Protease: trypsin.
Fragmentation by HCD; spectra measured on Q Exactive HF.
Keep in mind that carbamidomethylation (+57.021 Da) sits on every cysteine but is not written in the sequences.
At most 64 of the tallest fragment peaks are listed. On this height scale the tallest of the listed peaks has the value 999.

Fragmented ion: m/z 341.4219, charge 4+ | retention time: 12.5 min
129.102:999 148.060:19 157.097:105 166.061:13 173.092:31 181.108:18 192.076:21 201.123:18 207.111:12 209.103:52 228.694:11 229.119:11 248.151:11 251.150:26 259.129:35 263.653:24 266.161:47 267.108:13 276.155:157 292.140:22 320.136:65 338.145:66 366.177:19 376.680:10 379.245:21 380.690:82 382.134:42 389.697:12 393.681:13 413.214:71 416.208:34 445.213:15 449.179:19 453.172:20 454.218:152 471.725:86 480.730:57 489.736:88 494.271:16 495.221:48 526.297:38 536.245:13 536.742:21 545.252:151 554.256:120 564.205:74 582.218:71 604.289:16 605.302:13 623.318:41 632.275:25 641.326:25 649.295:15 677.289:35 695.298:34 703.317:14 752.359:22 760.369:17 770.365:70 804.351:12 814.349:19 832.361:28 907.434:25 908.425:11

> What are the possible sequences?
VGVEAHEDIHKE, almost certain

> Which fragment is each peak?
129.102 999 a_2
148.060 19 y_1
157.097 105 b_2
166.061 13 ?
173.092 31 ?
181.108 18 int(AH-CO)
192.076 21 ?
201.123 18 int(VE-CO)
207.111 12 y_3 2+
209.103 52 int(AH)
228.694 11 ?
229.119 11 int(VE)
248.151 11 ?
251.150 26 int(IH)
259.129 35 y_2-NH3
263.653 24 y_4 2+
266.161 47 int(HK)
267.108 13 int(HE)
276.155 157 y_2
292.140 22 ?
320.136 65 int(EAH-H2O)
338.145 66 int(EAH)
366.177 19 int(DIH)
376.680 10 y_6-H2O 2+
379.245 21 int(IHK)
380.690 82 ?
382.134 42 int(HED)
389.697 12 ?
393.681 13 ?
413.214 71 y_3
416.208 34 ?
445.213 15 y_7-H2O 2+
449.179 19 ?
453.172 20 int(AHED)
454.218 152 y_7 2+
471.725 86 ?
480.730 57 y_8-H2O 2+
489.736 88 y_8 2+
494.271 16 int(DIHK)
495.221 48 int(HEDI)
526.297 38 y_4
536.245 13 ?
536.742 21 ?
545.252 151 y_9-H2O 2+
554.256 120 y_9 2+
564.205 74 ?
582.218 71 ?
604.289 16 ?
605.302 13 ?
623.318 41 y_5-H2O
632.275 25 ?
641.326 25 y_5
649.295 15 ?
677.289 35 ?
695.298 34 ?
703.317 14 ?
752.359 22 y_6-H2O
760.369 17 ?
770.365 70 y_6
804.351 12 ?
814.349 19 ?
832.361 28 ?
907.434 25 y_7
908.425 11 ?

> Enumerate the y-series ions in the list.
y1, y2, y3, y4, y5, y6, y7, y8 and y9.

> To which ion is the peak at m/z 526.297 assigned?
Peak m/z 526.297 -> y_4: the last 4 residues (IHKE), charge 1+.